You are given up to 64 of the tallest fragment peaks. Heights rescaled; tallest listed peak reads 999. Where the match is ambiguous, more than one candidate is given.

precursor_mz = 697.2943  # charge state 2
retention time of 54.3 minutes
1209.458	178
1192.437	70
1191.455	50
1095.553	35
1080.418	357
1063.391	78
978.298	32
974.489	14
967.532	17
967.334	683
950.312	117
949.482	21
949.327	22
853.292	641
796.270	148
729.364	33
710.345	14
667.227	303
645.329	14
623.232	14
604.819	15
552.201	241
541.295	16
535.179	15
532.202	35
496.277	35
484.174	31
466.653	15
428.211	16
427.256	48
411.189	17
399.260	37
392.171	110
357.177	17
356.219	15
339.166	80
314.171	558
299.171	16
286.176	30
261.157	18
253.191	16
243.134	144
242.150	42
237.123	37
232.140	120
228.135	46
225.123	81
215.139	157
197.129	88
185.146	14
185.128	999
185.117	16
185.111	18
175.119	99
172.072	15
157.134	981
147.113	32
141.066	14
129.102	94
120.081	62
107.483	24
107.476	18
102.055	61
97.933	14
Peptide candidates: {"ALELNGEDC(+57.02)C(+57.02)GR": 0.99}
Mods: carbamidomethylation on C9 and carbamidomethylation on C10
Monoisotopic mass: 1392.5762 Da
Precursor mass error: -1.5 ppm
Bond coverage: 10 of 11
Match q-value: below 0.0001
Protein match: Serine/arginine-rich splicing factor 2 (NEMVEDRAFT_v1g244349, A7SCR4)
Neutral mass: 1392.574 Da
Residues the ladder does not order: A1-L2
Peaks accounted for: 102.055 [immonium E], 157.134 [a_2], 172.072 [int. NG], 175.119 [y_1], 185.128 [b_2], 215.139 [int. LE-CO], 225.123 [int. LE-H2O], 228.135 [int. LN], 232.140 [y_2], 243.134 [int. LE], 286.176 [a_3], 314.171 [b_3], 339.166 [int. ELN-H2O], 356.219 [int. LEL], 357.177 [int. ELN], 392.171 [y_3], 399.260 [a_4], 427.256 [b_4], 484.174 [y_8^2+], 532.202 [y_9-NH3^2+], 535.179 [y_4-NH3], 541.295 [b_5], 552.201 [y_4], 667.227 [y_5], 796.270 [y_6], 853.292 [y_7], 949.327 [y_8-H2O], 950.312 [y_8-NH3], 967.334 [y_8], 1063.391 [y_9-NH3], 1080.418 [y_9], 1191.455 [y_10-H2O], 1192.437 [y_10-NH3], 1209.458 [y_10]

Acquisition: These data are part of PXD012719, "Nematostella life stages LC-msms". The sample was sourced from Nematostella vectensis. Proteolytic enzyme: trypsin. Instrument used: Q Exactive. Fragmentation used: HCD.